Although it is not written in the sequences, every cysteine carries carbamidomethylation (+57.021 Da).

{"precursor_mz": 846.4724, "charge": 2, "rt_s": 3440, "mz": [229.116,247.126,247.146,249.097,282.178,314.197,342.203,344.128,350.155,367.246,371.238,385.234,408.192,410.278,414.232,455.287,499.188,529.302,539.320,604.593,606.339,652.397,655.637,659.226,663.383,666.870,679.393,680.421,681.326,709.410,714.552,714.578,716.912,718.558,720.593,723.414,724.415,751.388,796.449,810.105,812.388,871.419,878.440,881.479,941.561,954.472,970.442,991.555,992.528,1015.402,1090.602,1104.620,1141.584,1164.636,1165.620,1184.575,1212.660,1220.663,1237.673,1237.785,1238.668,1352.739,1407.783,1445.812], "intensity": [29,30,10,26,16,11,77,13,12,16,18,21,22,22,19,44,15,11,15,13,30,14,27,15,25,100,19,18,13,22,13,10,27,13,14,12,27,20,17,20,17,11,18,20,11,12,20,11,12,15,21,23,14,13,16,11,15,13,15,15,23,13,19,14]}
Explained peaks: 247.126 y2; 871.419 y8; 1237.673 y11; 229.116 b2; 342.203 b3; 455.287 b4; 1164.636 b10; 666.870 b12++; 1445.812 b13; 723.414 b13++; 344.128 internal PDM; 367.246 internal PLR; 1238.668 y11 isotope
Proposed peptide: DLILPLRPDMPALVE
Assignment confidence: high
Modified residues: none | Elemental formula: C77H130N18O22S | Precursor mass error: -1.5 ppm | Share of listed intensity explained: 31% | Bond coverage: 7 of 14 | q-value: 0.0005 | Protein match: Ribonuclease, CafA family (CCNA_02426, A0A0H3C9R2) | Residues: 73-87 | Order not shown by the fragments: D1-L2, P5-R7, P8-M10, P11-A12, V14-E15

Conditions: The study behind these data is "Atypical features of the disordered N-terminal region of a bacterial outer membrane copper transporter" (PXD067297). Species: Caulobacter vibrioides NA1000. Recorded for this sample: strain: NA1000; medium: PYE. Proteolysis: trypsin. The experiment used timsTOF Pro as its mass spectrometer.